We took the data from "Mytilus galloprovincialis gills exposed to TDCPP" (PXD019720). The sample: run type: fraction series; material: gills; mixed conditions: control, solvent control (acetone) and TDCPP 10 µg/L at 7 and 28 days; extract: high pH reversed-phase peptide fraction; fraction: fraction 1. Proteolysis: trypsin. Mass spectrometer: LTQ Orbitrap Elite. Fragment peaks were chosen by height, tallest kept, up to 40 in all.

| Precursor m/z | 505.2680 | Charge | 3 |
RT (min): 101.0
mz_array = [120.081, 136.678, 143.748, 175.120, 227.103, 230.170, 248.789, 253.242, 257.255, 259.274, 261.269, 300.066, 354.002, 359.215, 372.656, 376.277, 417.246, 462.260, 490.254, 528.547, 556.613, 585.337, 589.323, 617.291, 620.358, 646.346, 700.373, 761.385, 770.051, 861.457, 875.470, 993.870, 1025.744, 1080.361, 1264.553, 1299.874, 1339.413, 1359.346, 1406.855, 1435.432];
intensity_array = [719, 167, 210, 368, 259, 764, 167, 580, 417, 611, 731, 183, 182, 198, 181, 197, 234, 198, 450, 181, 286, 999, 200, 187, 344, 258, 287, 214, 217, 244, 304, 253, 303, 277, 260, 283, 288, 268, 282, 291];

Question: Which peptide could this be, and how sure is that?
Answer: {"[TMT6plex]-EMVGPADPEIAR": "99%"}

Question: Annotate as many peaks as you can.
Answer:
* 175.120 = y1
* 230.170 = intact tag
* 359.215 = b1
* 462.260 = a2
* 490.254 = b2
* 585.337 = y5
* 589.323 = b3
* 646.346 = b4

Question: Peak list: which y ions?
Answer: y1 and y5.

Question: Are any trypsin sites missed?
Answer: Count: 0.